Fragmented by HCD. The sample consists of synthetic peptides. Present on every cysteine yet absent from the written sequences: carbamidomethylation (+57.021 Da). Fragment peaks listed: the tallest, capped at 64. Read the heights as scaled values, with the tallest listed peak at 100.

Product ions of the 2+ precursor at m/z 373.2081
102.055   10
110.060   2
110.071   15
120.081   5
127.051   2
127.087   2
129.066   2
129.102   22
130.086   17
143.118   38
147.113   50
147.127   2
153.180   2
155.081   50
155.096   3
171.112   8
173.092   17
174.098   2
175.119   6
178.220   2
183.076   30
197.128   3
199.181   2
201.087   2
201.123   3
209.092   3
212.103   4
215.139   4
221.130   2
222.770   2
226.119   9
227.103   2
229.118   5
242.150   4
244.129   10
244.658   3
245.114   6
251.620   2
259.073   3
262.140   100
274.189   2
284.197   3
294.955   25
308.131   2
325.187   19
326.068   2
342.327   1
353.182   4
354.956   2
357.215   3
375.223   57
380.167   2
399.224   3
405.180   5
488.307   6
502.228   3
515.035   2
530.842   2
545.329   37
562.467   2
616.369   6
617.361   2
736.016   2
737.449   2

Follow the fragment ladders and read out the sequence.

The precursor at m/z 373.2081 with charge 2+ has a neutral mass of 744.402 Da.

y series, read from the C-terminus, beginning at water plus a proton (19.018):
y1 147.113: +128.095 = K
y2 262.140: +115.027 = D
y3 375.223: +113.083 = L/I
y4 488.307: +113.084 = L/I
y5 545.329: +57.022 = G
y6 616.369: +71.040 = A
From the final y ion to the full peptide (MH+): 129.04 = E

The matching peptide is EAGLIDK; 744.402 Da is its calculated mass. The ladders do not distinguish L from I.

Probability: 99%
Peak annotations:
147.113 → y1
262.140 → y2
375.223 → y3
488.307 → y4
244.658 → y4 2+
545.329 → y5
616.369 → y6
201.087 → b2
129.102 → y1-H2O
130.086 → y1-NH3
244.129 → y2-H2O
245.114 → y2-NH3
357.215 → y3-H2O
183.076 → b2-H2O
353.182 → b4-H2O
102.055 → a1
173.092 → a2
129.066 → int(AG)
143.118 → int(GL-CO)
171.112 → int(GL)
201.123 → int(ID-CO)
229.118 → int(ID)
242.150 → int(AGL)
284.197 → int(GLI)
399.224 → int(GLID)